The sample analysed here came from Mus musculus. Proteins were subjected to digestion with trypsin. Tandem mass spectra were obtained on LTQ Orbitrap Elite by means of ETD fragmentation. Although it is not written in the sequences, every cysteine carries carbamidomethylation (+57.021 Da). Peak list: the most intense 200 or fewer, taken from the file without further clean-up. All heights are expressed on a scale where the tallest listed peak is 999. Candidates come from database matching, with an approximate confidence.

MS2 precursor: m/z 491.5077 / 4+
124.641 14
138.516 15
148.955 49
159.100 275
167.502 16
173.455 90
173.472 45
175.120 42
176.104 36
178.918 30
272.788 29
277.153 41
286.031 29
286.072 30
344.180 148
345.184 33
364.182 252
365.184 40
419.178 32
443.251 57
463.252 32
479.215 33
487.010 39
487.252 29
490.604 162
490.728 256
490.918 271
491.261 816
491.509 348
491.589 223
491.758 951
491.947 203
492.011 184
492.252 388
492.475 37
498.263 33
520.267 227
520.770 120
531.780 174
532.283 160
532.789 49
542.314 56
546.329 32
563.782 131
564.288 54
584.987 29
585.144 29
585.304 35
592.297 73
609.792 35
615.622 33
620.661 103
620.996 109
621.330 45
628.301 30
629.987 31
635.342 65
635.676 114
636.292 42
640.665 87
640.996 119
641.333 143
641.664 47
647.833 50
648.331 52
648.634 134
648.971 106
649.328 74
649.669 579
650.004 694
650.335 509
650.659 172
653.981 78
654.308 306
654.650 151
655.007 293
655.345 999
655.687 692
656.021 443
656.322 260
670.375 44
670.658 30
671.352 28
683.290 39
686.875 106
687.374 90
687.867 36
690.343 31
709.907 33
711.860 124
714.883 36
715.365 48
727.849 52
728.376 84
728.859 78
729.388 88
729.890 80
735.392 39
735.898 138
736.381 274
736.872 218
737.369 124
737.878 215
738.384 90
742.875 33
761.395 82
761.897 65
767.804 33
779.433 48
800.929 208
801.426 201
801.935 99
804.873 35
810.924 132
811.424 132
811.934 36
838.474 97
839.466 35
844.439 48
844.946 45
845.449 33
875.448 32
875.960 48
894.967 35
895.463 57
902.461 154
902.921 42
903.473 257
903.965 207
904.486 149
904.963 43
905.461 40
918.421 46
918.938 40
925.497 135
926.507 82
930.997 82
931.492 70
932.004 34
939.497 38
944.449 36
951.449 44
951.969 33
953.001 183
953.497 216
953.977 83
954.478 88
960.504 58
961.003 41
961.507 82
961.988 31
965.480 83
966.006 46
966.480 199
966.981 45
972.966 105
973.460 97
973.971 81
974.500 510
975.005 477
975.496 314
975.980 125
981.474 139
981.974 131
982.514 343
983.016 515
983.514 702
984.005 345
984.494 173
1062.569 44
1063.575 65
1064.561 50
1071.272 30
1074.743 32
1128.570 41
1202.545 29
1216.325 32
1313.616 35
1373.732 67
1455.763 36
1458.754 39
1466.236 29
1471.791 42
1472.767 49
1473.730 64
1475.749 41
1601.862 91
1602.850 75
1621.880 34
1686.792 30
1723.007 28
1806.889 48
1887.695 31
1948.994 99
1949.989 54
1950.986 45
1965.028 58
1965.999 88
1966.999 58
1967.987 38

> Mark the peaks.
[(159.100, "z(1)"), (175.120, "y(1)"), (176.104, "c(2)"), (277.153, "c(3)"), (344.180, "z(3)"), (345.184, "z(3) isotope"), (364.182, "c(4)"), (365.184, "c(4) isotope"), (443.251, "z(4)"), (463.252, "z(9)(2+)"), (479.215, "c(5)"), (491.509, "prec(4+)"), (520.267, "c(10)(2+)"), (520.770, "c(10)(2+) isotope"), (531.780, "z(10)(2+)"), (532.283, "z(10)(2+) isotope"), (532.789, "z(10)(2+) 2nd isotope"), (542.314, "z(5)"), (563.782, "c(11)(2+)"), (564.288, "c(11)(2+) isotope"), (592.297, "c(6)"), (620.661, "z(18)(3+)"), (620.996, "z(18)(3+) isotope"), (621.330, "z(18)(3+) 2nd isotope"), (655.007, "prec(3+)"), (670.375, "z(6)"), (686.875, "z(13)(2+)"), (687.374, "z(13)(2+) isotope"), (711.860, "c(14)(2+)"), (761.395, "c(15)(2+)"), (761.897, "c(15)(2+) isotope"), (800.929, "z(15)(2+)"), (801.426, "z(15)(2+) isotope"), (801.935, "z(15)(2+) 2nd isotope"), (810.924, "c(16)(2+)"), (811.424, "c(16)(2+) isotope"), (838.474, "z(8)"), (844.439, "z(16)(2+)"), (844.946, "z(16)(2+) isotope"), (845.449, "z(16)(2+) 2nd isotope"), (894.967, "z(17)(2+)"), (895.463, "z(17)(2+) isotope"), (902.461, "c(9)"), (903.473, "c(18)(2+)"), (925.497, "z(9)"), (926.507, "z(9)+1"), (1062.569, "z(10)"), (1601.862, "z(15)+1")]

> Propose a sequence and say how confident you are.
SATSDIRPGHSAPQVVQGR [confident]

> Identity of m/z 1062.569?
It is z(10) at m/z 1062.569: the last 10 residues (HSAPQVVQGR), charge 1+.